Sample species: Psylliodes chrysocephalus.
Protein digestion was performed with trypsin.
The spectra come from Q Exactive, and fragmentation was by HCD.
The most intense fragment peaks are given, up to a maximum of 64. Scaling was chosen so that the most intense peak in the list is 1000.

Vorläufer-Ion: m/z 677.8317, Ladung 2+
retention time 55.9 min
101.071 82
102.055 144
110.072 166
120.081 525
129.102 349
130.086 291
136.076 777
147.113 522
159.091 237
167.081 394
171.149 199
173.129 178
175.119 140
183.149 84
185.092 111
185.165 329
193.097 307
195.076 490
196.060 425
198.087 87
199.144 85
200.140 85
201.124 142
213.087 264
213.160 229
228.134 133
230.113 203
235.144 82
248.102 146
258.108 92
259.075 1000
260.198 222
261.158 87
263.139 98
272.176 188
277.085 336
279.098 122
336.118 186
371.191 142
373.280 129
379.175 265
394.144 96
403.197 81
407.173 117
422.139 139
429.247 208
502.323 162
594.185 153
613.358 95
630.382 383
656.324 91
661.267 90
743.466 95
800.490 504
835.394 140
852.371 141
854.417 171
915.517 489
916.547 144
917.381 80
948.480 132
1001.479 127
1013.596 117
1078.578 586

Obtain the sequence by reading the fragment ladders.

The precursor has m/z 677.8317 and charge 2+, which gives a neutral mass of 1353.649 Da.

y series read C-terminus first; origin at water plus a proton (19.018):
y1 147.113: +128.095 = K
y2 260.198: +113.085 = L/I
y3 373.280: +113.082 = L/I
y4 502.323: +129.043 = E
y5 630.382: +128.059 = Q
y6 743.466: +113.084 = L/I
y7 800.490: +57.024 = G
y8 915.517: +115.027 = D
y9 1078.578: +163.061 = Y
Delta (MH+ - last y): 276.08 = a gap that may be E + M(+15.99) (this step gives no order)

Partial sequence: [gap 276.08]YDGLQELLK. L is written for L/I.

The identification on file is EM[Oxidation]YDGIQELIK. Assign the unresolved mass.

- EM[Oxidation]: calculated 276.078, observed 276.08
Its calculated mass is 1353.649 Da, and the precursor gives 1353.649.

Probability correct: 99%
Peak labels:
147.113	y1 +K
260.198	y2 +I
373.280	y3 +L
502.323	y4 +E
630.382	y5 +Q
743.466	y6 +I
800.490	y7 +G
915.517	y8 +D
1078.578	y9 +Y
277.085	b2 +EM[Oxidation]
129.102	y1-H2O
130.086	y1-NH3
613.358	y5-NH3
213.087	b2-CH4SO
259.075	b2-H2O
422.139	b3-H2O
594.185	b5-H2O
102.055	a1
230.113	internal-QE-CO
258.108	internal-QE
279.098	internal-YD
336.118	internal-YDG
371.191	internal-IQE
101.071	immonium Q
136.076	immonium Y